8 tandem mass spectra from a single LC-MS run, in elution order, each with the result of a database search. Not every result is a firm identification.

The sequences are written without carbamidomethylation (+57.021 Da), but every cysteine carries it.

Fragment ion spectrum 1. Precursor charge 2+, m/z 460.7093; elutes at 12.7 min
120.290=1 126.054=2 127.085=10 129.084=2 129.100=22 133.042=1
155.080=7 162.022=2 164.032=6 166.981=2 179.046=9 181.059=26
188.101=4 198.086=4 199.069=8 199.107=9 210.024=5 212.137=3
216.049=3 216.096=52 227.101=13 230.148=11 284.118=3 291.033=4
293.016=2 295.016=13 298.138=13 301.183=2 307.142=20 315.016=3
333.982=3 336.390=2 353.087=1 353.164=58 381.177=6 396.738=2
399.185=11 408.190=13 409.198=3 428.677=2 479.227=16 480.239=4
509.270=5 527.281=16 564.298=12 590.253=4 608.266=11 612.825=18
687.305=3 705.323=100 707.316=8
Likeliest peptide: SQPEATKC
How sure: very strong, 98%
Other possibilities: none
Bonds covered: 6 of 7 | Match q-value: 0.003 | Neutral mass: 919.404 Da | Order not shown by the fragments: S1-Q2
Fragment annotation: 179.046 = y1, 307.142 = y2, 408.190 = y3, 479.227 = y4, 608.266 = y5, 705.323 = y6, 353.164 = y6(2+), 216.096 = b2, 590.253 = y5-H2O, 687.305 = y6-H2O, 198.086 = b2-H2O, 199.069 = b2-NH3, 188.101 = a2, 199.107 = internal PE-CO, 212.137 = internal TK-H2O, 227.101 = internal PE, 230.148 = internal TK, 298.138 = internal PEA, 301.183 = internal ATK, 399.185 = internal PEAT, 527.281 = internal PEATK, 133.042 = immonium C(cam)

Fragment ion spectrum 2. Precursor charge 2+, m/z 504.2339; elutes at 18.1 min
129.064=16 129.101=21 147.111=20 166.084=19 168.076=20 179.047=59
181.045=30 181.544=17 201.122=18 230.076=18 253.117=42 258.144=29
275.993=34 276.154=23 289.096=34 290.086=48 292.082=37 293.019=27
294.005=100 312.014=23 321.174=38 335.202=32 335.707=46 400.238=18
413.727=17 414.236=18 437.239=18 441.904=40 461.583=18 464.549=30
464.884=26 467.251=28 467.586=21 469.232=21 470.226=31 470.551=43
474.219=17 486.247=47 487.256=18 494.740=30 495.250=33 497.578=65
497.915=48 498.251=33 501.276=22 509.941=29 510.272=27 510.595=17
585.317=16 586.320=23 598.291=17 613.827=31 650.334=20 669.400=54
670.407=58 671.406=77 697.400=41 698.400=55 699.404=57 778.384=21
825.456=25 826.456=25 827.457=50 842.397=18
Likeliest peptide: DNQDTISSK
How sure: weak, 55%
Other possibilities: other [weak, 45%]
Neutral mass: 1006.453 Da
Fragment annotation: 147.111 = y1, 321.174 = y3, 650.334 = y6, 778.384 = y7, 230.076 = b2, 129.101 = y1-H2O

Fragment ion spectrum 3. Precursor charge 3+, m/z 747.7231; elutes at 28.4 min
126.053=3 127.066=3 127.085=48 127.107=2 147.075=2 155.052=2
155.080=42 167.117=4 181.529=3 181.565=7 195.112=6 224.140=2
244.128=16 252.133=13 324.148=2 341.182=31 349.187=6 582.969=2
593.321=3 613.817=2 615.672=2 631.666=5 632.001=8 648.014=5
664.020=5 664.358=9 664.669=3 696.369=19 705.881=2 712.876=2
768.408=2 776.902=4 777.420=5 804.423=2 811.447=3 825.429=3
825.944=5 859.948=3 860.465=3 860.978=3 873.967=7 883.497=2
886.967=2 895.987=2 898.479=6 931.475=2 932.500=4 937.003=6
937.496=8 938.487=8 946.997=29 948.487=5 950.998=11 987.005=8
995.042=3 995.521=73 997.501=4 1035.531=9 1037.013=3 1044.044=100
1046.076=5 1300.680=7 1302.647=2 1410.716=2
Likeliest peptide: GPPPPPQGGRPPRPAQGQQPPQ
How sure: strong, 90%
Other possibilities: none
Bonds covered: 9 of 21 | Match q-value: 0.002 | Neutral mass: 2240.147 Da | Order not shown by the fragments: G1-P2, P6-R10, P11-Q18
Fragment annotation: 147.075 = y1, 244.128 = y2, 341.182 = y3, 1300.680 = y12, 898.479 = y17(2+), 946.997 = y18(2+), 995.521 = y19(2+), 664.020 = y19(3+), 1044.044 = y20(2+), 696.369 = y20(3+), 155.080 = b2, 252.133 = b3, 349.187 = b4, 886.967 = b18(2+), 950.998 = b19(2+), 938.487 = y18-NH3(2+), 987.005 = y19-NH3(2+), 1035.531 = y20-NH3(2+), 127.085 = a2, 224.140 = a3, 167.117 = internal PP-CO, 195.112 = internal PP, 664.358 = y19(3+) iso1

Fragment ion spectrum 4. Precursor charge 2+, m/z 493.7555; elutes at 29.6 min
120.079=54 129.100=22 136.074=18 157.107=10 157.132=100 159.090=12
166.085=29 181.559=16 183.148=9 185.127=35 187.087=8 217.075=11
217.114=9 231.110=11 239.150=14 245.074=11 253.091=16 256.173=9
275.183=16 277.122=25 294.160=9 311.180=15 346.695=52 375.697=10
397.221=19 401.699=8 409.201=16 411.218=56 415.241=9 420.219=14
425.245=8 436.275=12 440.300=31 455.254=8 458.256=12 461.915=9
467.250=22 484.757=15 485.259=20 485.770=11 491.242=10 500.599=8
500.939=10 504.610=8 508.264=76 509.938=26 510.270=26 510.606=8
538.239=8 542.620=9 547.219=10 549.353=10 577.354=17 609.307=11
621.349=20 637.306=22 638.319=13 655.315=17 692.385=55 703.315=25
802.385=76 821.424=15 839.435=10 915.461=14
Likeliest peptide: ALVRHDEF
How sure: very strong, 98%
Other possibilities: none
Bonds covered: 7 of 7 | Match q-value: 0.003 | Neutral mass: 985.496 Da | Order not shown by the fragments: none
Fragment annotation: 166.085 = y1, 547.219 = y4, 703.315 = y5, 802.385 = y6, 401.699 = y6(2+), 915.461 = y7, 185.127 = b2, 440.300 = b4, 577.354 = b5, 692.385 = b6, 346.695 = b6(2+), 821.424 = b7, 411.218 = b7(2+), 277.122 = y2-H2O, 157.132 = a2, 484.757 = p-H2O(2+), 253.091 = internal HD, 508.264 = internal VRHD, 538.239 = internal RHDE, 120.079 = immonium F

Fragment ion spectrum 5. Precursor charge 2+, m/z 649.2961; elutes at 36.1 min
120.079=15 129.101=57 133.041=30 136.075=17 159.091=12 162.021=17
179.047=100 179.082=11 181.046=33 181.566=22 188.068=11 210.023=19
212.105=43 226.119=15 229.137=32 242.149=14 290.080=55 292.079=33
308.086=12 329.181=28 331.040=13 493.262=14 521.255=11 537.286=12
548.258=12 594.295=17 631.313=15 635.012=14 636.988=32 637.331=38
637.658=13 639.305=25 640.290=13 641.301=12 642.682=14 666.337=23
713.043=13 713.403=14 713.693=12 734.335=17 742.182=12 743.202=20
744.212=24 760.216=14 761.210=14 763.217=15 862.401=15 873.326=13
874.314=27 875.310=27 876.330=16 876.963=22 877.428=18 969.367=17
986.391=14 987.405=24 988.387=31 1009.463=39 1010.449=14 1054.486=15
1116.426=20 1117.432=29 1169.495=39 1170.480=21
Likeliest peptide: KCFQWQRNM
How sure: strong, 90%
Other possibilities: none
Bonds covered: 5 of 8 | Neutral mass: 1296.578 Da | Order not shown by the fragments: Q6-M9
Fragment annotation: 548.258 = y4, 734.335 = y5, 862.401 = y6, 1009.463 = y7, 1169.495 = y8, 640.290 = p-H2O(2+), 120.079 = immonium F, 133.041 = immonium C(cam), 159.091 = immonium W

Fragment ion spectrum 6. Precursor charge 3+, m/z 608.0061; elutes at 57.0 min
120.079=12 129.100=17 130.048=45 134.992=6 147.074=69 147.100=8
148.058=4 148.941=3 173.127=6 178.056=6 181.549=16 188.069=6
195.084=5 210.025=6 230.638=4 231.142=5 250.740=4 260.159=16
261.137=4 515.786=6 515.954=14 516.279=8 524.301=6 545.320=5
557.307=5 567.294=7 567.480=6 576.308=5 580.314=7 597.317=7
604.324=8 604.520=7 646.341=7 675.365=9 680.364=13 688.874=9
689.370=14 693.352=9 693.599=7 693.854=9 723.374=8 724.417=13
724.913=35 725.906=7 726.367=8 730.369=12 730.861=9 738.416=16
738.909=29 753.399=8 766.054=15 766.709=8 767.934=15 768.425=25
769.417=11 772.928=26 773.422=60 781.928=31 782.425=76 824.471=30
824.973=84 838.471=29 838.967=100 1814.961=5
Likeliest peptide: no confident match
Neutral mass: 1820.996 Da

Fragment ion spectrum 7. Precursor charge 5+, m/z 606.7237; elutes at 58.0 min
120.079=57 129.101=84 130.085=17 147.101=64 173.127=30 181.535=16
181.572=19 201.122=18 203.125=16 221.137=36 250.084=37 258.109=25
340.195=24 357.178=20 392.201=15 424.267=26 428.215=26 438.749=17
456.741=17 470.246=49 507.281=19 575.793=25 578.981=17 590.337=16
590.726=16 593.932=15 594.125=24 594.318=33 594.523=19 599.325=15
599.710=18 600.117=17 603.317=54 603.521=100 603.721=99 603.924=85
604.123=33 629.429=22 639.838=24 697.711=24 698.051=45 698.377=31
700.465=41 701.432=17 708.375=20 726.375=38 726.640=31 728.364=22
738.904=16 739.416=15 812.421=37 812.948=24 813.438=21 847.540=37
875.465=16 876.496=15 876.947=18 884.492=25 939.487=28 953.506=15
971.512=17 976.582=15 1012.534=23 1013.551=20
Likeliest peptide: unassigned
Neutral mass: 3028.582 Da

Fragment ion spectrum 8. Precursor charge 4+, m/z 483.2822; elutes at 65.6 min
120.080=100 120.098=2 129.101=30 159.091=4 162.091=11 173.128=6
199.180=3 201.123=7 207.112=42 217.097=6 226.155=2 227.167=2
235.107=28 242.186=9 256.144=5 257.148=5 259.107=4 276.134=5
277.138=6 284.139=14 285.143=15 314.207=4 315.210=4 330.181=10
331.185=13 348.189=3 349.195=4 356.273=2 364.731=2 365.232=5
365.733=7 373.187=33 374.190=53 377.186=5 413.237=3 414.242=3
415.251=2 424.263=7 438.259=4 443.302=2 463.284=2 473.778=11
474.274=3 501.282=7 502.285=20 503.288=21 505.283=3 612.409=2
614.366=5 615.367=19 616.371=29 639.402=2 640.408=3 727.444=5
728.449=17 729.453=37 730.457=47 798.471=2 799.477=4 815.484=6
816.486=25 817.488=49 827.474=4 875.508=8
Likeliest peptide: no peptide assigned
Neutral mass: 1929.100 Da

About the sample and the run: Organism of origin: Homo sapiens. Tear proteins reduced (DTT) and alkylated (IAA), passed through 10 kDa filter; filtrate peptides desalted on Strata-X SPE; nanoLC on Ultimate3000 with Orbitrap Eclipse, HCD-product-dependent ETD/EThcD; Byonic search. Recorded for this sample: material: tear fluid; extract: endogenous peptides (10 kDa filtrate). The peptides under study were measured in the absence of a protease digestion step. MS/MS on Orbitrap Eclipse, fragmentation by HCD.